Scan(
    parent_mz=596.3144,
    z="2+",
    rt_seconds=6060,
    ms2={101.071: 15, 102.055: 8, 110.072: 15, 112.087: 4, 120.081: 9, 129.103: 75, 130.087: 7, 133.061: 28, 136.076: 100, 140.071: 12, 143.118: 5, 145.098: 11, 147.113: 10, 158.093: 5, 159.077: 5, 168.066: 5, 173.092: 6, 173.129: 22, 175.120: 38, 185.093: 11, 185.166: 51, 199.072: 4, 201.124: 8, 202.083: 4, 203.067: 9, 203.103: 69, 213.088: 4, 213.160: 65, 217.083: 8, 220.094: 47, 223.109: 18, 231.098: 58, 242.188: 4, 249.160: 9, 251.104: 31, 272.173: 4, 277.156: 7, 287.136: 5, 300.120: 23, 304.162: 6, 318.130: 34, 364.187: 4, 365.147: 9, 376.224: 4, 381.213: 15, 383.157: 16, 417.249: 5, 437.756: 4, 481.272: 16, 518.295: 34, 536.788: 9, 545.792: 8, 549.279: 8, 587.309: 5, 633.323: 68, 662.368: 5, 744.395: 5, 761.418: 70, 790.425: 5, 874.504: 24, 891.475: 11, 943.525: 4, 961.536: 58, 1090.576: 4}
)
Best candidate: TESLKETVER (firm)
Cleavages seen: 7 of 9; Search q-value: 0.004; Observed mass: 1190.614 Da
Labelled peaks: 102.055 (imm(E)); 112.087 (imm(R-NH3)); 158.093 (y1-NH3+); 173.129 (int. SL-CO); 175.120 (y1+); 199.072 (int. ES-H2O); 201.124 (int. SL); 203.103 (a2+); 213.088 (b2-H2O+); 217.083 (int. ES); 231.098 (b2+); 242.188 (int. LK); 287.136 (y2-NH3+); 300.120 (b3-H2O+); 304.162 (y2+); 318.130 (b3+); 381.213 (y6++); 437.756 (y7++); 481.272 (y8++); 536.788 (y9-H2O++); 545.792 (y9++); 587.309 (p-H2O++); 633.323 (y5+); 744.395 (y6-NH3+); 761.418 (y6+); 874.504 (y7+); 943.525 (y8-H2O+); 961.536 (y8+); 1090.576 (y9+)

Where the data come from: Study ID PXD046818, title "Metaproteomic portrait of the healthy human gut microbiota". Recorded for this sample: organism: human gut metagenome; material: feces; clinical group: healthy. Peptides were produced with trypsin as the protease. Setup: orbitrap, HCD.